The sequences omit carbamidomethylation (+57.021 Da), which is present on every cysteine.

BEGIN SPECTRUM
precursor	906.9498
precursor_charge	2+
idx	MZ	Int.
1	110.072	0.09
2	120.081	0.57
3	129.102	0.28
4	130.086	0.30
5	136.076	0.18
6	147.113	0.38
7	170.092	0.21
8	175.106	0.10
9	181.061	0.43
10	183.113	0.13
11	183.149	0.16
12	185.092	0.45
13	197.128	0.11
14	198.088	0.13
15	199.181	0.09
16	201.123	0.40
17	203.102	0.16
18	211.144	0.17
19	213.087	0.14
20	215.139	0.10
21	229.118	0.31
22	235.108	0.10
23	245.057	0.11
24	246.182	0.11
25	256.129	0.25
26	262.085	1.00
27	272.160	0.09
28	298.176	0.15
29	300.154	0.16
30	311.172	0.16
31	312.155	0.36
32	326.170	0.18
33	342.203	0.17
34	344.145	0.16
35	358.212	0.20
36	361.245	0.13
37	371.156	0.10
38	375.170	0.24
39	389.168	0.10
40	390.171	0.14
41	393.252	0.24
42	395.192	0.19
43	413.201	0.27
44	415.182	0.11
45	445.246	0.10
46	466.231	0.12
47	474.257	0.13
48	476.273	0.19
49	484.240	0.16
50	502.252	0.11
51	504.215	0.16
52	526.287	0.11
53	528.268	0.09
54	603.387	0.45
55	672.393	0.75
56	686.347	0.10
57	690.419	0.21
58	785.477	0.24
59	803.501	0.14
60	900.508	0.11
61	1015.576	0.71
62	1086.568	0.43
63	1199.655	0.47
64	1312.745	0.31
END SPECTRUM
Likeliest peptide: NM(+15.99)LEM(+15.99)FPDISPIFVK - almost certain, 99%
Mods: oxidation on M2 and oxidation on M5
Elemental formula: C83H129N17O24S2
Calculated monoisotopic mass: 1811.8838 Da
Error: +0.7 ppm
Share of listed intensity explained: 42%
Bond coverage: 10 of 14
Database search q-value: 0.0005
Peak annotations:
| m/z | ion |
|---|---|
| 262.09 | b2 |
| 1015.58 | y9 |
| 120.08 | Imm-F |
| 603.39 | y5 |
| 147.11 | y1 |
| 130.09 | y1-NH3 |
| 129.10 | y1-H2O |
| 413.20 | internal PDIS |
| 393.25 | y3 |
| 375.17 | b3 |
| 690.42 | y6 |
| 358.21 | internal PIF |
| 326.17 | internal PDI |
| 504.22 | b4 |
| 311.17 | b3-CH4SO |
| 298.18 | internal ISP |
| 803.50 | y7 |
| 390.17 | internal M(+15.99)LE |
| 198.09 | b2-CH4SO |
| 245.06 | b2-NH3 |
| 246.18 | y2 |
| 445.25 | internal SPIF |

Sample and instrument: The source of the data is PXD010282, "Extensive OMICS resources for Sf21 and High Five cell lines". The study covers Spodoptera frugiperda and Trichoplusia ni. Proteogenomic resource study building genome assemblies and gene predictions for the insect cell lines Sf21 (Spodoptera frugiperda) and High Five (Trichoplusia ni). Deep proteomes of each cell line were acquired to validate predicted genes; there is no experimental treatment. Experimental condition: strain: Sf21; material: cells; extract: tryptic peptides, high pH reversed-phase prefractionated; method: MaxQuant Andromeda peak list, HCD FTMS. Digestion was done with trypsin. Fragment peaks have been charge-reduced to 1+ wherever their charge could be determined.